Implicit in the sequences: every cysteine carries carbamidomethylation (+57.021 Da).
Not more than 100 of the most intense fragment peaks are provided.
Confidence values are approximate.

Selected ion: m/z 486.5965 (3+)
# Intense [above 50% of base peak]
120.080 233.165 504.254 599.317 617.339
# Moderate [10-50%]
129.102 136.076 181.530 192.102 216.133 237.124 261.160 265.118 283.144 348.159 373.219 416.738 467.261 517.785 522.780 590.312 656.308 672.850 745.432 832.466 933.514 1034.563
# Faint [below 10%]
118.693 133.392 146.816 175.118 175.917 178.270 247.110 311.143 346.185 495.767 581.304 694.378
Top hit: LFYTTSKLGTGNR
How sure: 0.99
Also possible: -
Modifications: none
Calculated mass: 1456.7674 Da
Mass error: +0.2 ppm
Order not shown by the fragments: G9-T10, G11-N12
Peaks accounted for:
- 120.080: Imm-F
- 136.076: Imm-Y
- 175.118: y1
- 216.133: internal-SK
- 233.165: a2
- 237.124: internal-YT-CO
- 247.110: internal-YT-H2O
- 261.160: b2
- 265.118: internal-YT
- 346.185: y3
- 373.219: y7^2
- 416.738: y8^2
- 467.261: y9^2
- 504.254: y5
- 517.785: y10^2
- 590.312: y11-H2O^2
- 599.317: y11^2
- 617.339: y6
- 672.850: y12^2
- 745.432: y7
- 832.466: y8
- 933.514: y9
- 1034.563: y10

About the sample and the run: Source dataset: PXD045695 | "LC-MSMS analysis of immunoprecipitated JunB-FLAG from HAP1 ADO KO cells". Species of origin: Homo sapiens. Flag-Trap immunoprecipitation of JUNB-FLAG, on-bead reduction (DTT), alkylation (chloroacetamide), overnight Arg-C digestion, C18 desalting; nanoLC (Ultimate 3000, EASY-spray) coupled to Orbitrap Eclipse, label-free DDA. Experimental condition: strain: HAP1; material: cells; genotype: ADO knockout, transfected with JUNB-FLAG plasmid; health: chronic myelogenous leukemia derived cell line; treatment: non-targeting control siRNA; dose: 25 nM siRNA; medium: IMDM; extract: JUNB-FLAG immunoprecipitation (Flag-Trap), Arg-C digest. Acquired on Orbitrap Eclipse with HCD.